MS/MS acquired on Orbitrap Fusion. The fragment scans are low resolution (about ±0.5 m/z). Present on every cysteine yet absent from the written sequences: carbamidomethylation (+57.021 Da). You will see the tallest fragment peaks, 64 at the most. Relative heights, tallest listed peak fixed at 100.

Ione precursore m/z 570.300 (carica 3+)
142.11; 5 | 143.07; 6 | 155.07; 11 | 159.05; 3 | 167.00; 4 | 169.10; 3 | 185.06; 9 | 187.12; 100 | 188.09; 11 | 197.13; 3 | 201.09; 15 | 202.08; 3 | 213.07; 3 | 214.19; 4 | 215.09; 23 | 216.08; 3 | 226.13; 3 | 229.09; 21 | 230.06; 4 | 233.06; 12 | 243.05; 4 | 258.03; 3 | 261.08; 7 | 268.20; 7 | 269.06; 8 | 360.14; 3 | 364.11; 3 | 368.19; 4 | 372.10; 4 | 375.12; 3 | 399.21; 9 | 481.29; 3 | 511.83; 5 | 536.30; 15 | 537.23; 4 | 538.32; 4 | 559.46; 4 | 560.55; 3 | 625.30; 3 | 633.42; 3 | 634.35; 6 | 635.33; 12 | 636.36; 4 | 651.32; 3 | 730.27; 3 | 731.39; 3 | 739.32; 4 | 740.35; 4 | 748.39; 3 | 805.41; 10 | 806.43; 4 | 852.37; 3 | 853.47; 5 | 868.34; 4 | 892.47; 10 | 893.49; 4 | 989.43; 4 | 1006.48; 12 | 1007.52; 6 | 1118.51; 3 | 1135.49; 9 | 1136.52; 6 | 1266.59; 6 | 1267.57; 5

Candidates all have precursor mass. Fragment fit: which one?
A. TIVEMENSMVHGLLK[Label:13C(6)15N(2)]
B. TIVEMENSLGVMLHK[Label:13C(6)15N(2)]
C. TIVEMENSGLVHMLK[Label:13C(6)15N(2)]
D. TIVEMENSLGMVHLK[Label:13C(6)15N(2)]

TIVEMENSGLVHMLK[Label:13C(6)15N(2)], option C. The matched b and y ions number 10 for A, 11 for B, 15 for C and 10 for D.

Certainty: secure, 99%
What each peak is: y1 +K[Label:13C(6)15N(2)] (155.07), y2 +L (268.20), y3 +M (399.21), y4 +H (536.30), y5 +V (635.33), y6 +L (748.39), y7 +G (805.41), y8 +S (892.47), y9 +N (1006.48), y10 +E (1135.49), y11 +M (1266.59), b2 +TI (215.09), b9^2+ (481.29), y6-NH3 (731.39), y10-NH3 (1118.51), b2-H2O (197.13), a2 (187.12), y4 iso1 (537.23), y5 iso1 (636.36), y7 iso1 (806.43), y8 iso1 (893.49), y9 iso1 (1007.52), y10 iso1 (1136.52), y11 iso1 (1267.57)